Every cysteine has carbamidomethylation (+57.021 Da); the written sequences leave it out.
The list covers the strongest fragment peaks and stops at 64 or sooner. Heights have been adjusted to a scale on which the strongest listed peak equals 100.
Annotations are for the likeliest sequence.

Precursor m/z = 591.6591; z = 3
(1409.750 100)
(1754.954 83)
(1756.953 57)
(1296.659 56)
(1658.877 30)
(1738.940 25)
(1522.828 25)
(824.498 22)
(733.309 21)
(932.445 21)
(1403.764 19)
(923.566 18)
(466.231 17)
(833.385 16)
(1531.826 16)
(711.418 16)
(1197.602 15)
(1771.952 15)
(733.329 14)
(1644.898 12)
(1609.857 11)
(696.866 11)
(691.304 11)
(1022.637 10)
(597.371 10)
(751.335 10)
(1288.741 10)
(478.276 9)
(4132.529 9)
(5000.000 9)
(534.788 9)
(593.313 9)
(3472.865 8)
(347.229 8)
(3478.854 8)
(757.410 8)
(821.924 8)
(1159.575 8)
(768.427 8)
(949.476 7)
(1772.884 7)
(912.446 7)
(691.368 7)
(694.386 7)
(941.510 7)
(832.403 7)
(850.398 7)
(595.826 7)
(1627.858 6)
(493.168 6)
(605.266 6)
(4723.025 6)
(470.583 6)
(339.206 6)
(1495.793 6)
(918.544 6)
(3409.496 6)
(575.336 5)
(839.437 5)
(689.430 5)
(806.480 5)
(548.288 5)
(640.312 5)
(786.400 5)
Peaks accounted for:
* 824.498 = y7
* 932.445 = b8-NH3
* 1403.764 = y12
* 923.566 = y8
* 466.231 = b8-H2O++
* 833.385 = b7-NH3
* 1531.826 = y13
* 711.418 = y6
* 733.329 = b6-H2O
* 1644.898 = y14
* 1022.637 = y9
* 597.371 = y5
* 751.335 = b6
* 1288.741 = y11
* 478.276 = internal LNHL
* 347.229 = y3
* 757.410 = y13-H2O++
* 1159.575 = b10-NH3
* 949.476 = b8
* 694.386 = y6-NH3
* 832.403 = b7-H2O
* 850.398 = b7
* 1627.858 = y14-NH3
* 605.266 = b5-NH3
* 806.480 = y7-H2O
Match: QIQDHEVVLNHLISK
Chance of being right: 99%
Other contenders: -
Chemical formula: C78H129N23O24; Precursor mass error: -1.5 ppm; Backbone bonds with an ion: 10 of 14; Order not shown by the fragments: H5-E6, H11-L12, I13-K15

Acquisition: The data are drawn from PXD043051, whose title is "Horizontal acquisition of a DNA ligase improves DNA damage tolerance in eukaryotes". Source organism: Adineta vaga. Sample details: material: whole animal soluble protein extract. The protease here was trypsin. Acquired on timsTOF Pro.